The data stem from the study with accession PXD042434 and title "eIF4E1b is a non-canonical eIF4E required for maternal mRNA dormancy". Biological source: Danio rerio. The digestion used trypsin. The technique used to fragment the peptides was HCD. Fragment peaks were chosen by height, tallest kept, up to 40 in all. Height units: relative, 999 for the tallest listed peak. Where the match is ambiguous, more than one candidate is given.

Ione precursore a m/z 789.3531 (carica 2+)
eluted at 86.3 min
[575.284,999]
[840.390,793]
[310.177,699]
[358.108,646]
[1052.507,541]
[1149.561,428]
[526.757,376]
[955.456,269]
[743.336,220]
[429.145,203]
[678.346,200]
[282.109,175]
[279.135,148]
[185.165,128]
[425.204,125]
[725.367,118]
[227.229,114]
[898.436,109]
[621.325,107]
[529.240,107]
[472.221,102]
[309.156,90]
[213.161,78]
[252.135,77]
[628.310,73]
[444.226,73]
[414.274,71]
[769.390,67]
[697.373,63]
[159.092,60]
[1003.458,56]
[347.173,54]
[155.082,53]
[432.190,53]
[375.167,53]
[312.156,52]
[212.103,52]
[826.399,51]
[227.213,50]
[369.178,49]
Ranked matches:
1) [Gln->pyro-Glu]-QDMAPPGGYGPVDYK (prob. 0.99)
PTMs: cyclisation to pyroglutamate on the N-terminus
Elemental formula: C71H100N16O23S
Precursor mass error: +3.1 ppm
Explained intensity: 69%
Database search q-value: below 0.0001
Species: Danio rerio
Order not fixed by the main ion series: Q1-M3, G8-Y9, P11-V12, Y14-K15
Annotated peaks:
[575.284,999] (y(11) 2+)
[840.390,793] (unassigned)
[310.177,699] (y(2))
[358.108,646] (b(3))
[1052.507,541] (y(10))
[1149.561,428] (y(11))
[526.757,376] (y(10) 2+)
[955.456,269] (y(9))
[743.336,220] (unassigned)
[429.145,203] (b(4))
[678.346,200] (y(6))
[282.109,175] (unassigned)
[279.135,148] (unassigned)
[185.165,128] (unassigned)
[425.204,125] (y(3))
[725.367,118] (unassigned)
[227.229,114] (unassigned)
[898.436,109] (y(8))
[621.325,107] (y(5))
[529.240,107] (internal PPGGYG)
[472.221,102] (internal PPGGY)
[309.156,90] (internal PPGG)
[213.161,78] (unassigned)
[252.135,77] (internal PPG)
[628.310,73] (unassigned)
[444.226,73] (unassigned)
[414.274,71] (unassigned)
[769.390,67] (unassigned)
[697.373,63] (unassigned)
[159.092,60] (unassigned)
[1003.458,56] (unassigned)
[347.173,54] (unassigned)
[155.082,53] (internal PG)
[432.190,53] (internal PGGYG)
[375.167,53] (internal PGGY)
[312.156,52] (internal PVD)
[212.103,52] (internal PGG)
[826.399,51] (unassigned)
[227.213,50] (unassigned)
[369.178,49] (internal GPVD)